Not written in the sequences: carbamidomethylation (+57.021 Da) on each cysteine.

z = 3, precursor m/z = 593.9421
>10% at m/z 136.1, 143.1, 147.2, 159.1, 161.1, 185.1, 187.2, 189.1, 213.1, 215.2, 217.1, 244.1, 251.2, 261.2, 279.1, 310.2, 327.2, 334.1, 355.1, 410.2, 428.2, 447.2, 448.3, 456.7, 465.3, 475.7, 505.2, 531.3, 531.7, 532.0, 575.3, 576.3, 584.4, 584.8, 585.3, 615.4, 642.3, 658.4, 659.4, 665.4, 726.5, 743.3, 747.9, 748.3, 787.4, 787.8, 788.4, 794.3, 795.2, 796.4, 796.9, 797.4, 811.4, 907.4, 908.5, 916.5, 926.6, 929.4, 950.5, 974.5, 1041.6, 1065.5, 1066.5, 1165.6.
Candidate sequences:
#1 STPDNTVDYEGKYYK	almost certain, 99%
Mods: none
Chemical formula: C79H114N18O29
Monoisotopic mass: 1778.7999 Da
Error: +2.6 ppm
Intensity explained: 29%
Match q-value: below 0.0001
Order taken from the database: S1-T2, D4-V7, G11-Y13
Fragment annotation: y13+++ 531.7; y13++ 796.4; b2 189.1; y1 147.2; y8 1065.5; a2 161.1; immonium Y 136.1; y5 658.4; y7 950.5; y7++ 475.7; y8 isotope 1066.5; y12++ 747.9; y6 787.4; y2 310.2

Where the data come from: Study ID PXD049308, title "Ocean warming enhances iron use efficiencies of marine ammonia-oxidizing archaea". The specimen is from Nitrosopumilus maritimus SCM1. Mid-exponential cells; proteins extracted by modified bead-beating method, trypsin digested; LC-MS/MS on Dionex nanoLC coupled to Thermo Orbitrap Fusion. The sample: strain: SCM1; material: whole cells; medium: trace metal clean medium with 1 mM ammonia. Proteolytic enzyme: trypsin. Instrument used: Orbitrap Fusion. Expect fragment mass errors of up to 0.5 m/z.